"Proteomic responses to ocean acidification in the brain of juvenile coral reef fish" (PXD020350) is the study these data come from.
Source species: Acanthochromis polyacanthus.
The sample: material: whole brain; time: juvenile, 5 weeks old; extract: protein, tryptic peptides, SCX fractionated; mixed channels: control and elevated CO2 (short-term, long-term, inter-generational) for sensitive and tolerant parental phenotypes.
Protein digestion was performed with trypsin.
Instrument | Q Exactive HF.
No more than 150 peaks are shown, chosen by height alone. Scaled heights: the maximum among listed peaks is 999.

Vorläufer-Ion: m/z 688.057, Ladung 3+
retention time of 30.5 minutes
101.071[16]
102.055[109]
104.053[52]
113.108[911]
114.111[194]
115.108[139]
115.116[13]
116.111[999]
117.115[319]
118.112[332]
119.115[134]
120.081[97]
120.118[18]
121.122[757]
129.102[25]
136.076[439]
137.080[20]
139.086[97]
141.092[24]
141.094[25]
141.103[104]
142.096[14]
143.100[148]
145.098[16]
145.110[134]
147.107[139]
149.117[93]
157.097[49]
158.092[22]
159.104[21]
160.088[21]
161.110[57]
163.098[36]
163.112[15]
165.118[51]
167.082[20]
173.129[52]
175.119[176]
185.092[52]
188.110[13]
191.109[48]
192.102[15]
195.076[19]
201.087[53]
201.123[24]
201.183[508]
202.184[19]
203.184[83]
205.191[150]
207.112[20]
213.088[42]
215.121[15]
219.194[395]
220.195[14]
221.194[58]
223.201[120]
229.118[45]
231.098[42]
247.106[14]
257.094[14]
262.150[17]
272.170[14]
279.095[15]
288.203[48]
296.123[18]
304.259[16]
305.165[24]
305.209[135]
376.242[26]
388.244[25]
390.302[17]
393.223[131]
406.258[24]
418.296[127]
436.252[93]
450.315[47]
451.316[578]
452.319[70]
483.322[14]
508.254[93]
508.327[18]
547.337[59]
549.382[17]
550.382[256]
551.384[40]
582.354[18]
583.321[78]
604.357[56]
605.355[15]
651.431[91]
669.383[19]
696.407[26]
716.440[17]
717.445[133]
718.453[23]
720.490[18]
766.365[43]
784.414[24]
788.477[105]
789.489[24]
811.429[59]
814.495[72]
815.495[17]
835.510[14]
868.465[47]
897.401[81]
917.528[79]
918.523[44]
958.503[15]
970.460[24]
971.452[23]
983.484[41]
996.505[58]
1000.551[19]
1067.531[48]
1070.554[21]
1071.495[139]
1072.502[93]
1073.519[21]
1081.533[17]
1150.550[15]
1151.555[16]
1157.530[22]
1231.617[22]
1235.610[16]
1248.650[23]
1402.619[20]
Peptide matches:
* (+304.21)-LEGLAETTEYTVK(+304.21) (confidence 99%)
PTMs: an iTRAQ 8-plex tag on the N-terminus and an iTRAQ 8-plex tag on K13
Bonds covered: 10 of 12
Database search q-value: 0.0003
Neutral mass: 2061.149 Da
Order not fixed by the main ion series: T7-E9
Peak annotations:
y1: 451.316
y2: 550.382
y3: 651.431
y4: 814.495
b1: 418.296
b2: 547.337
b3: 604.357
b4: 717.445
b5: 788.477
b6: 917.528
b9: 1248.650
b7-H2O: 1000.551
a1: 390.302
imm. E: 102.055
imm. Y: 136.076
whole tag: 305.209
reporter ion: 113.108
reporter ion: 114.111
reporter ion: 115.108
reporter ion: 115.116
reporter ion: 116.111
reporter ion: 117.115
reporter ion: 118.112
reporter ion: 119.115
reporter ion: 120.118
reporter ion: 121.122
imm. Y M+1: 137.080
y1 M+1: 452.319
y2 M+1: 551.384
b3 M+1: 605.355
b4 M+1: 718.453
y4 M+1: 815.495